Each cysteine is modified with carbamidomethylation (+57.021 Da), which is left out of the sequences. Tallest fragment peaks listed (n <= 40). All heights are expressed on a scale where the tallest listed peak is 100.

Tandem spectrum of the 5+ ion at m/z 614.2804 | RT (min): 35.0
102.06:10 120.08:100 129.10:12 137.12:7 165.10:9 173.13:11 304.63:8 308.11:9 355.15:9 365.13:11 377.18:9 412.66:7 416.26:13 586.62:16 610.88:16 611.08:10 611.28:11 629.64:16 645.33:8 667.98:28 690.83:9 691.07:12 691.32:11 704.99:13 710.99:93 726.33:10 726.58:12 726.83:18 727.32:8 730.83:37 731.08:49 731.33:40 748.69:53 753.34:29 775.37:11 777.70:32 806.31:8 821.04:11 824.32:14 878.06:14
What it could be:
- FCKGDESLEDEERSGRPSEVDNDQLR (prob. 90%)
Modifications: only the fixed ones
Formula: C123H195N39O51S
Calculated mass: 3066.3585 Da
Bonds covered: 11 of 25
Measured neutral mass: 3066.366 Da
Order taken from the database: F1-C2, G4-D5, E12-D21, N22-D23, Q24-R26
Ion assignments: imm(E) = 102.06 | imm(F) = 120.08 | b5++ = 304.63 | b2 = 308.11 | b7++ = 412.66 | y3 = 416.26 | y15+++ = 586.62 | precursor-NH3^5 = 610.88 | precursor-NH3^5 iso1 = 611.08 | precursor-NH3^5 iso2 = 611.28 | y16+++ = 629.64 | y5 = 645.33 | y17+++ = 667.98 | y18+++ = 710.99 | y19+++ = 748.69 | y20+++ = 777.70 | b7-H2O = 806.31 | b7 = 824.32 | y23+++ = 878.06

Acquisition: Organism: Homo sapiens. Sample conditions: extract: whole proteome; method: triplex SILAC (light/medium/heavy), basic reversed-phase fractionation, Q Exactive; silac mix: light DMSO, medium lenalidomide 1 uM, heavy lenalidomide 10 uM; fraction: 06. The digesting enzyme was trypsin. MS/MS fragmentation: HCD.